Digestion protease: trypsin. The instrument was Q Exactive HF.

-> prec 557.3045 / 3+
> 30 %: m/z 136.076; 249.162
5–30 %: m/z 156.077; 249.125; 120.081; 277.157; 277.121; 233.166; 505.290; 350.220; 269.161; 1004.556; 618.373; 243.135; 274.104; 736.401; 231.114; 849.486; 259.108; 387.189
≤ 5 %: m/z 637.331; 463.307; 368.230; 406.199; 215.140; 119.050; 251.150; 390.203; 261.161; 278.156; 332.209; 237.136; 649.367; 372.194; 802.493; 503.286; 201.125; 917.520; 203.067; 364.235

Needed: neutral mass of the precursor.
1668.892 Da, found by subtracting 1.00728 from the m/z and multiplying the difference by 3.

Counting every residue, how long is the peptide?
Length: 14 residues.

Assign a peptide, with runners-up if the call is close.
YLEFISDAIIHVLH
Conf.: 0.99

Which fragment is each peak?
[(120.081, "imm(F)"), (136.076, "imm(Y)"), (156.077, "y1"), (201.125, "internal IS"), (203.067, "internal SD"), (215.140, "internal LE-CO"), (233.166, "internal FI-CO"), (237.136, "internal HV"), (243.135, "internal LE"), (249.125, "internal EF-CO"), (249.162, "a2"), (251.150, "y2-H2O"), (259.108, "internal EF-H2O"), (261.161, "internal FI"), (269.161, "y2"), (274.104, "internal SDA"), (277.121, "internal EF"), (277.157, "b2"), (350.220, "y3-H2O"), (364.235, "internal IIH"), (368.230, "y3"), (372.194, "internal LEF-H2O"), (387.189, "internal ISDA"), (390.203, "internal LEF"), (406.199, "b3"), (463.307, "internal IIHV"), (503.286, "internal LEFI"), (505.290, "y4"), (618.373, "y5"), (802.493, "y7"), (917.520, "y8"), (1004.556, "y9")]

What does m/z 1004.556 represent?
The ion y9 accounts for m/z 1004.556: the last 9 residues (SDAIIHVLH), charge 1+.

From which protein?
Myoglobin (MB, P02192), residues 104 to 117 (not unique: other genes encoding it, 1).

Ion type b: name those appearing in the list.
b2 and b3.